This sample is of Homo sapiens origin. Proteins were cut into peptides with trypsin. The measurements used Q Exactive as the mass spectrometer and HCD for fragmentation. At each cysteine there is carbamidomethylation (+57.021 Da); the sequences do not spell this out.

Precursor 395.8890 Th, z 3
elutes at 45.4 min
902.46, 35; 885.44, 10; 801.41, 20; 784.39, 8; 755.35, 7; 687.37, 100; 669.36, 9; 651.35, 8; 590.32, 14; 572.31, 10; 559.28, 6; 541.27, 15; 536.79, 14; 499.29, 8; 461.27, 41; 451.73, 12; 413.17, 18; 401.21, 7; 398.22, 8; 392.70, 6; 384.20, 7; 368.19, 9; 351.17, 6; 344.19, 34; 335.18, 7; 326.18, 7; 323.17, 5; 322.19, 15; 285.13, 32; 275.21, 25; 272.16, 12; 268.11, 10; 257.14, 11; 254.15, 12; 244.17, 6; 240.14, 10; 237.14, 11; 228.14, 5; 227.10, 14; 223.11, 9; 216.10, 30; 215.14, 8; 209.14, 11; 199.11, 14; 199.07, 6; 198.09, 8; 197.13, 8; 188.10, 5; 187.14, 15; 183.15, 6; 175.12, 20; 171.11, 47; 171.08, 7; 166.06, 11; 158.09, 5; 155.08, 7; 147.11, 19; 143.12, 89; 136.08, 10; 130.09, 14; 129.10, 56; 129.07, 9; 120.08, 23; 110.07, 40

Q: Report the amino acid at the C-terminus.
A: Lysine, symbol K.

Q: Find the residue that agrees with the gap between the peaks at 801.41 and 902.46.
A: With a residue mass of 101.05, threonine (T) matches the gap of 101.05.

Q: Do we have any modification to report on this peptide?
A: No, nothing to report.

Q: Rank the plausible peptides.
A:
1. LGITNPEGEKK	secure

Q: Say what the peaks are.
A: y1-H2O+ at 129.10, y1-NH3+ at 130.09, a2+ at 143.12, y1+ at 147.11, b2+ at 171.11, int. IT-CO at 187.14, int. TN-CO at 188.10, int. IT-H2O at 197.13, int. TN-H2O at 198.09, int. PE-CO at 199.11, int. IT at 215.14, int. TN at 216.10, int. PE at 227.10, int. GIT-H2O at 254.15, int. GIT at 272.16, y2+ at 275.21, y6-H2O++ at 335.18, y6++ at 344.19, y7-NH3++ at 392.70, y7++ at 401.21, int. PEGE at 413.17, y8++ at 451.73, y4+ at 461.27, b5+ at 499.29, y10++ at 536.79, y5-H2O+ at 572.31, y5+ at 590.32, y6-H2O+ at 669.36, y6+ at 687.37, y7-NH3+ at 784.39, y7+ at 801.41, y8-NH3+ at 885.44, y8+ at 902.46

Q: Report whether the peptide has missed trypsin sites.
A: Count: 1. Location: after K10.

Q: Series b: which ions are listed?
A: b2 and b5.

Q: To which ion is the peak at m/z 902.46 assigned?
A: The peak at m/z 902.46 comes from y8+, that is, the last 8 residues (TNPEGEKK), charge 1+.

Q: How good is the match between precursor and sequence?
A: Computed m/z 395.8873, giving +4.3 ppm error.